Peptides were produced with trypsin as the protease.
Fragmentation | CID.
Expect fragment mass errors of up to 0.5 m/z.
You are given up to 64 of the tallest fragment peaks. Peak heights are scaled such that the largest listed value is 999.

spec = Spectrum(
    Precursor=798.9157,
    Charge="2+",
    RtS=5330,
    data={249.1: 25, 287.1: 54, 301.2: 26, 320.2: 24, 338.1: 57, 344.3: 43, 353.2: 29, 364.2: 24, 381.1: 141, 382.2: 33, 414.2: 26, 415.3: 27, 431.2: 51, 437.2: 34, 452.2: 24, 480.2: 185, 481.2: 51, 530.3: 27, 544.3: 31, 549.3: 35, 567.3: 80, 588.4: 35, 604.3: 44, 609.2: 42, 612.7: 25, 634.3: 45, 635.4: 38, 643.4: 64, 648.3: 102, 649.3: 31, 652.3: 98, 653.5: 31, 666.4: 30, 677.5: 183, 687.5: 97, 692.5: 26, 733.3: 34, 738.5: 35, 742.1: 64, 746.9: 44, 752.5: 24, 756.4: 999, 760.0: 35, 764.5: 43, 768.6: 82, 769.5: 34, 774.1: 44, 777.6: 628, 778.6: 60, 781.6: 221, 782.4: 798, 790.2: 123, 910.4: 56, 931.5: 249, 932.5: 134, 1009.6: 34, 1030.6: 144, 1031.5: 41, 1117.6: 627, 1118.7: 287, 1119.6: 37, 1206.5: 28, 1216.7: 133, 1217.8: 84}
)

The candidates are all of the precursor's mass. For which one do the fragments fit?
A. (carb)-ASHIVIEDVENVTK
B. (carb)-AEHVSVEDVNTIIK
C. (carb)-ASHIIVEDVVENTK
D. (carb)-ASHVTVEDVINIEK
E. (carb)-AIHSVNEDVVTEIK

B, (carb)-AEHVSVEDVNTIIK. Matched b and y fragment ions: 2 for A, 16 for B, 2 for C, 4 for D and 4 for E.

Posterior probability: 85%
Assigned peaks: 353.2: a3, 381.1: b3, 382.2: b3 isotope, 452.2: a4, 480.2: b4, 481.2: b4 isotope, 549.3: b5-H2O, 567.3: b5, 588.4: y5, 648.3: b6-H2O, 666.4: b6, 677.5: y12 2+, 687.5: y6, 790.2: precursor-H2O 2+, 910.4: b8, 931.5: y8, 932.5: y8 isotope, 1009.6: b9, 1030.6: y9, 1031.5: y9 isotope, 1117.6: y10, 1118.7: y10 isotope, 1206.5: b11-H2O, 1216.7: y11, 1217.8: y11 isotope